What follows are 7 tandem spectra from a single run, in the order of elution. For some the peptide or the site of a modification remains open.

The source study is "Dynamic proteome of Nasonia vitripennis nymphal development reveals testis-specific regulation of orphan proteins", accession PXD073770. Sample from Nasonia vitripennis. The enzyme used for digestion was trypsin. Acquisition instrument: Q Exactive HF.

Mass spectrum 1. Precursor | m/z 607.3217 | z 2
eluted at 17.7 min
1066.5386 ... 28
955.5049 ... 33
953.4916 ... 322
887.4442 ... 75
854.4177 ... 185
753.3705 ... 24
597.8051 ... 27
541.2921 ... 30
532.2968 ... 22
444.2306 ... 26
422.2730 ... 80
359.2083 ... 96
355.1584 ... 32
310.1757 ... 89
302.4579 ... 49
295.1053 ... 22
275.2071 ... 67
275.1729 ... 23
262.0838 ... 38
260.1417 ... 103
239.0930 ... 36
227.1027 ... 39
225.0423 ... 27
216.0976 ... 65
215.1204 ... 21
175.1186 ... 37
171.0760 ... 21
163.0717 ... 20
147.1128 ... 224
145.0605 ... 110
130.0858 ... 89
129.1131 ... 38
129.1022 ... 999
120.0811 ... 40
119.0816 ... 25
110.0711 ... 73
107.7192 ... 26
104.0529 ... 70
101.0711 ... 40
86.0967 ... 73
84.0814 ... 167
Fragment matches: 84.0814 (Imm-K-NH3) | 104.0529 (Imm-M) | 120.0811 (Imm-F) | 129.1022 (y1-H2O) | 130.0858 (y1-NH3) | 147.1128 (y1) | 260.1417 (b2) | 275.2071 (y2) | 359.2083 (b3) | 422.2730 (y3) | 532.2968 (y9-H2O++) | 541.2921 (y9++) | 597.8051 (precursor-H2O++) | 753.3705 (y6) | 854.4177 (y7) | 953.4916 (y8) | 1066.5386 (b9)
Suggested sequence: MKVTSEDFKK via the M+1 peak
Reliability: confident, 99%
PTMs: none
Monoisotopic mass: 1211.6220 Da
Matched intensity: 71%
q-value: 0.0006
Stretches of unproven order: S5-D7

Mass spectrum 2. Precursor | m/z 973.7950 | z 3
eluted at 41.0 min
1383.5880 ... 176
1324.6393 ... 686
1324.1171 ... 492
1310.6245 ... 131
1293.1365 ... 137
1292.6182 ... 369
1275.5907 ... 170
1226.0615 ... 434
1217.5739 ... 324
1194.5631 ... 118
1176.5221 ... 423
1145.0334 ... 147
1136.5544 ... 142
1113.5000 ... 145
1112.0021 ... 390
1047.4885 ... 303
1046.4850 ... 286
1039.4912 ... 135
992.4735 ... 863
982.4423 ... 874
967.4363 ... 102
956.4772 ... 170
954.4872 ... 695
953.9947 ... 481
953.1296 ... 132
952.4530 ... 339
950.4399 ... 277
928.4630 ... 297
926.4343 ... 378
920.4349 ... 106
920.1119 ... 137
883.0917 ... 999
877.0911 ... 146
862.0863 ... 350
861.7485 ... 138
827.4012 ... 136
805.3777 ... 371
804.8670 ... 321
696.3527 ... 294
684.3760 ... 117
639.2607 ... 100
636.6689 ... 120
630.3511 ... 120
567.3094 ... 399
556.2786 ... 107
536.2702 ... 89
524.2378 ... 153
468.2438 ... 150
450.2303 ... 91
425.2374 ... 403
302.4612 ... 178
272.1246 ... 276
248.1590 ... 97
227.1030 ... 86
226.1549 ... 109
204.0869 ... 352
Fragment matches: 226.1549 (internal KP) | 227.1030 (internal EP) | 248.1590 (y2) | 272.1246 (b3) | 425.2374 (internal EPVV) | 450.2303 (b5-H2O) | 468.2438 (b5) | 524.2378 (y4) | 556.2786 (internal PVVEM) | 567.3094 (b6) | 639.2607 (y5) | 684.3760 (internal PVVEMK) | 696.3527 (b7) | 804.8670 (y13++) | 827.4012 (b8) | 928.4630 (y8-CH4SO) | 950.4399 (y16-CH4SO++) | 967.4363 (precursor-H2O+++) | 982.4423 (y16++) | 992.4735 (y8) | 1046.4850 (y17++) | 1112.0021 (y18++) | 1176.5221 (y19++) | 1226.0615 (y20++) | 1275.5907 (y21++) | 1292.6182 (b12-H2O) | 1310.6245 (b12) | 1324.1171 (y22++) | 1383.5880 (y11)
Suggested sequence: AAEPVVEMKPEEPKMEMPQKDEM(+15.99)TK via the M+1 peak
Reliability: confident, 99%
PTMs: oxidation on M23
Monoisotopic mass: 2917.3581 Da
Matched intensity: 52%
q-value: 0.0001
Stretches of unproven order: A1-E3, P10-E12, P13-K14, M15-M17, P18-K20, E22-M23, T24-K25

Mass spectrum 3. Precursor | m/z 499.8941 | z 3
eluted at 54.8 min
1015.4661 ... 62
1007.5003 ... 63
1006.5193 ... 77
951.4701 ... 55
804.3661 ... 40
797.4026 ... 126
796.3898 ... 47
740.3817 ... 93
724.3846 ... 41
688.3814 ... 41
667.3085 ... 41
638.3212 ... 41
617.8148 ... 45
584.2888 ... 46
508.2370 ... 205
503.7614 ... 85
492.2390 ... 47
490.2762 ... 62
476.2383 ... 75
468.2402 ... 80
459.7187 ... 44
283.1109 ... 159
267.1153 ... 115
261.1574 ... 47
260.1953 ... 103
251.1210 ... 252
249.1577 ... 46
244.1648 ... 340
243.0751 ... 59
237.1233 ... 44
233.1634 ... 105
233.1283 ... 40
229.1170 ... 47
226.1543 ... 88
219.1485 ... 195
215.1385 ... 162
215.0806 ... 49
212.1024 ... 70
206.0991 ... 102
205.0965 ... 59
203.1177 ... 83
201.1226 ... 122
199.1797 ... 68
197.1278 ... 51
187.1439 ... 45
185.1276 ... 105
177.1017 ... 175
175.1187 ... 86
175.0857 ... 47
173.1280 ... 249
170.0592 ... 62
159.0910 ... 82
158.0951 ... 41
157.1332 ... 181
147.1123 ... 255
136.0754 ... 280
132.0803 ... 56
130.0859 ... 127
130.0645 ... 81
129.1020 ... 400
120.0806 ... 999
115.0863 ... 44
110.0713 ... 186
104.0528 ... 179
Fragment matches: 104.0528 (Imm-M) | 110.0713 (Imm-H) | 120.0806 (Imm-F) | 129.1020 (y1-H2O) | 130.0859 (y1-NH3) | 147.1123 (y1) | 226.1543 (y2-H2O) | 244.1648 (y2) | 251.1210 (a2) | 476.2383 (y8-CH4SO++) | 508.2370 (y8++) | 667.3085 (y5) | 804.3661 (y6) | 951.4701 (y8-CH4SO) | 1015.4661 (y8)
Suggested sequence: MFGFPNHM(+15.99)M(+31.99)LPK
Reliability: probable, 90%
PTMs: oxidation on M8 and dioxidation on M9
Monoisotopic mass: 1496.6614 Da
Matched intensity: 44%
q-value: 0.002
Stretches of unproven order: M1-F4, P5-N6, M8-L10

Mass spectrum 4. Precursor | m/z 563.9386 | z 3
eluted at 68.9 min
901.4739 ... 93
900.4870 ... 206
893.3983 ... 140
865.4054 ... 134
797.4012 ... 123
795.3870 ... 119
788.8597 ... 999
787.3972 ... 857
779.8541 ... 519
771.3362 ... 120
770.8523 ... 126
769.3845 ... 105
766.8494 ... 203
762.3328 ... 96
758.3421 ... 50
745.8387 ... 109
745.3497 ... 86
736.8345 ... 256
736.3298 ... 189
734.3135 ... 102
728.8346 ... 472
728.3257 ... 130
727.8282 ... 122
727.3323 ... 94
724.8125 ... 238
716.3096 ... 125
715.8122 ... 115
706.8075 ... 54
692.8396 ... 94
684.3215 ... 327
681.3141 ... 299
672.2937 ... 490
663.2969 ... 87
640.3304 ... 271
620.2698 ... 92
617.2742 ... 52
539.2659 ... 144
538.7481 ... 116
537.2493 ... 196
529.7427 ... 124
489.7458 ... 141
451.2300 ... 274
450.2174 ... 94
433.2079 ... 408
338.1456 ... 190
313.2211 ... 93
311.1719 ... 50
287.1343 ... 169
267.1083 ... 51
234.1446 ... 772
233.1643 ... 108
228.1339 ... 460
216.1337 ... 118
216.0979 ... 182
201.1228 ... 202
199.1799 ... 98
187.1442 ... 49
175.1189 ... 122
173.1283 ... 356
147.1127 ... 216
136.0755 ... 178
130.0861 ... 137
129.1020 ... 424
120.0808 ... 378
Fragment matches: 120.0808 (Imm-F) | 129.1020 (y1-H2O) | 130.0861 (y1-NH3) | 147.1127 (y1) | 173.1283 (a2) | 201.1228 (b2) | 216.0979 (internal SQ) | 216.1337 (y2-H2O) | 234.1446 (y2) | 287.1343 (internal SQA) | 311.1719 (b3-H2O) | 450.2174 (y4) | 537.2493 (y5) | 681.3141 (y13++) | 684.3215 (y6) | 736.3298 (y14-H2O++) | 736.8345 (y14-NH3++) | 745.3497 (y14++) | 779.8541 (y15-H2O++) | 788.8597 (y15++) | 797.4012 (y7) | 865.4054 (a9) | 893.3983 (b9)
Suggested sequence: ISQAVDAGIIFSTDSK, carrying a calcium ion in place of two protons (+37.947 Da) at an undetermined site
Reliability: probable, 90%

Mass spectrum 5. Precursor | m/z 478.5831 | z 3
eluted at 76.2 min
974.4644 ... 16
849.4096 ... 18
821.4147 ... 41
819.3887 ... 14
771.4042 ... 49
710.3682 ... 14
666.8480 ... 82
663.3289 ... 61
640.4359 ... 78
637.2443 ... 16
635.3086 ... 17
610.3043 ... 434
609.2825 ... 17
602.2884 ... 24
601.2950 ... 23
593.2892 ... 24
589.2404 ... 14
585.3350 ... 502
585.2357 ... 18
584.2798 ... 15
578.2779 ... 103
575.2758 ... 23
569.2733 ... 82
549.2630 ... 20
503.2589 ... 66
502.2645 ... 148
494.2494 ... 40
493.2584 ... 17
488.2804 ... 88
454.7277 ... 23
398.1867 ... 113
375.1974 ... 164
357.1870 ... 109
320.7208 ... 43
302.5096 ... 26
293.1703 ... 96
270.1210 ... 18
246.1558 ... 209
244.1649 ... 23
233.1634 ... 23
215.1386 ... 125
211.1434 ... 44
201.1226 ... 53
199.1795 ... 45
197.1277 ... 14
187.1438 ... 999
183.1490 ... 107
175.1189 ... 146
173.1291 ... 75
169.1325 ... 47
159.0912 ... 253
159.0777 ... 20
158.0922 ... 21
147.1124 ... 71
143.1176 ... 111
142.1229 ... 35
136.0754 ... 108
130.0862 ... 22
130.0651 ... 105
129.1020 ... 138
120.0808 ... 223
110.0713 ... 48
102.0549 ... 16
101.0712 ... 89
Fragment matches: 102.0549 (Imm-E) | 158.0922 (y1-NH3) | 159.0912 (Imm-W) | 173.1291 (internal LS-CO) | 175.1189 (y1) | 183.1490 (internal PI-CO) | 187.1438 (a2) | 197.1277 (b2-H2O) | 201.1226 (internal LS) | 211.1434 (internal PI) | 215.1386 (b2) | 246.1558 (y2) | 293.1703 (y5++) | 357.1870 (y3-H2O) | 375.1974 (y3) | 488.2804 (y4) | 585.3350 (y5) | 601.2950 (y10-H2O++) | 610.3043 (y10++) | 663.3289 (b6) | 666.8480 (y11++) | 771.4042 (y6) | 821.4147 (a7) | 849.4096 (b7)
Suggested sequence: TLSEPIWPIEAR + a sodium ion in place of a proton (+21.982 Da) (site open)
Reliability: probable, 90%

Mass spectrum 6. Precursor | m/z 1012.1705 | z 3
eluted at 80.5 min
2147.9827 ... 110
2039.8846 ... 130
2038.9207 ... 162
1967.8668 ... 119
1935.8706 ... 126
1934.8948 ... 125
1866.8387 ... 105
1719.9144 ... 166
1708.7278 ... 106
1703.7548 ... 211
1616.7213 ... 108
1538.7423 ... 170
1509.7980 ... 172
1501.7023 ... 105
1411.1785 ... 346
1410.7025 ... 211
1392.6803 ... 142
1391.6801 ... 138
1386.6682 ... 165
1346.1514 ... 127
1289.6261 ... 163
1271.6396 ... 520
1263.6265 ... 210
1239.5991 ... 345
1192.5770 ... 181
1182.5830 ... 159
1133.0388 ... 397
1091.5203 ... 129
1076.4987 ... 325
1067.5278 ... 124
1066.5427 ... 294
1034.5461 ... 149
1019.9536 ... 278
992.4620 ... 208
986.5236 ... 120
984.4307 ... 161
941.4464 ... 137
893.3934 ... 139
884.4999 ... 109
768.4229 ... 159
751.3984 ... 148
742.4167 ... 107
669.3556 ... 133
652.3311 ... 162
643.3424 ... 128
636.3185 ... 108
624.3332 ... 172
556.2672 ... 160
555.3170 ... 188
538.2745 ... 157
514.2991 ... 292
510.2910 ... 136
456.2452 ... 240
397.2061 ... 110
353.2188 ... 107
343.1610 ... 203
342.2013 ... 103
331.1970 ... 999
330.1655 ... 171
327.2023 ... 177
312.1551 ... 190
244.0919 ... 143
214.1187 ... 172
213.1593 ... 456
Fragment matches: 213.1593 (b2) | 214.1187 (internal NV) | 244.0919 (internal EN) | 312.1551 (internal VDP) | 327.2023 (internal NVI) | 331.1970 (y3) | 342.2013 (b3) | 343.1610 (internal VEN) | 456.2452 (b4) | 555.3170 (b5) | 636.3185 (y12++) | 652.3311 (b6-NH3) | 669.3556 (b6) | 751.3984 (b7-NH3) | 768.4229 (b7) | 984.4307 (y18++) | 986.5236 (y9) | 1019.9536 (y19++) | 1076.4987 (y20++) | 1133.0388 (y21++) | 1182.5830 (y22++) | 1239.5991 (y23++) | 1271.6396 (y12) | 1346.1514 (y25++) | 1386.6682 (y13) | 1391.6801 (b26-NH3++) | 1501.7023 (y14) | 1616.7213 (y15) | 1703.7548 (y16) | 1866.8387 (y17) | 1967.8668 (y18) | 2038.9207 (y19)
Suggested sequence: IVENVNVIIATYSDDDGPMGEVRVDPSK via the M+2 peak
Reliability: confident, 99%
PTMs: none
Monoisotopic mass: 3031.4808 Da
Matched intensity: 58%
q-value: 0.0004
Stretches of unproven order: I1-V2, G17-M19, G20-D25, P26-K28

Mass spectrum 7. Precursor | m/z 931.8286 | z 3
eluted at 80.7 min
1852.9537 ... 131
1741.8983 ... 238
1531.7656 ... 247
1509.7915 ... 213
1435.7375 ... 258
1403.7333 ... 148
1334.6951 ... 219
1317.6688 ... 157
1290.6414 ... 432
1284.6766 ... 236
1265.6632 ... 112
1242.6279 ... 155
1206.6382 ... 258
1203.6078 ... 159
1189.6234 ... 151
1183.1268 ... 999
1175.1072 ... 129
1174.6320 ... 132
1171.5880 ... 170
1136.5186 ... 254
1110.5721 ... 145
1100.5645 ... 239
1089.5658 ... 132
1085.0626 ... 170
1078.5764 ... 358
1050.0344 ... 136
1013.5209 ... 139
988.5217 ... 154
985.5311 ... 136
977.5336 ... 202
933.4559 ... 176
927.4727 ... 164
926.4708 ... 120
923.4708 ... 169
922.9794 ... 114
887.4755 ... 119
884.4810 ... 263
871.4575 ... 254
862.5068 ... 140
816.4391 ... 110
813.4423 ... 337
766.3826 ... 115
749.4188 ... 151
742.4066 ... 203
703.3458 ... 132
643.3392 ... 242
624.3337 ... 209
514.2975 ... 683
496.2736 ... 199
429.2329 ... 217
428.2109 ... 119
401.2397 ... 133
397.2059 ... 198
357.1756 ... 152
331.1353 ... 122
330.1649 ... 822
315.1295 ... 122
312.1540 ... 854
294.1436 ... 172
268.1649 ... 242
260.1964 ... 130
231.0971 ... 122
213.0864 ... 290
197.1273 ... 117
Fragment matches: none
Suggested sequence: none found